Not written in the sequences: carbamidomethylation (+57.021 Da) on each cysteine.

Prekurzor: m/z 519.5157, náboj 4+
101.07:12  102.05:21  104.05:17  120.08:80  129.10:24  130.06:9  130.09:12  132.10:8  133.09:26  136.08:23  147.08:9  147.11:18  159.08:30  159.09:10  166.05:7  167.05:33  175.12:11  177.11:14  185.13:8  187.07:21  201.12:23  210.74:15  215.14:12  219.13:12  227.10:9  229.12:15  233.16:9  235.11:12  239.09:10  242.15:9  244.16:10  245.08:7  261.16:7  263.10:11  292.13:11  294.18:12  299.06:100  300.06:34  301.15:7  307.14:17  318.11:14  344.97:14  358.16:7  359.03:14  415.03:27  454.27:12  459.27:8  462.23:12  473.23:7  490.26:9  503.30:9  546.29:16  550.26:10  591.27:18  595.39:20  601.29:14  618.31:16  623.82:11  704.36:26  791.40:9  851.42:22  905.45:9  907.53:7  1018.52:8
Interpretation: SKADAQVEDLLNQLKDCK
Reliability: 0.90
Not ruled out: nothing close
Formula: C86H147N25O32S | Intensity explained: 17% | Bond coverage: 9 of 17 | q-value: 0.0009 | Observed mass: 2074.034 Da
Fragment annotation: imm Q (101.07), imm E (102.05), y1-H2O (129.10), y1-NH3 (130.09), y1 (147.11), b6++ (301.15), y2 (307.14), b5 (473.23), y4 (550.26), b6 (601.29), y10++ (623.82), y6 (791.40), y7 (905.45), y8 (1018.52)

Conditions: The material is from Actinia fragacea. SDT lysis with sonication (tissues homogenised), FASP with trypsin digestion, C18 desalting; nano-LC-MS/MS on PepMap C18 column, Q Exactive HF, positive mode, data-dependent top-15 acquisition. Sample details: extract: SDT buffer protein extract, trypsin digest. Proteins were subjected to digestion with trypsin. MS instrument: Q Exactive HF | fragmentation: HCD.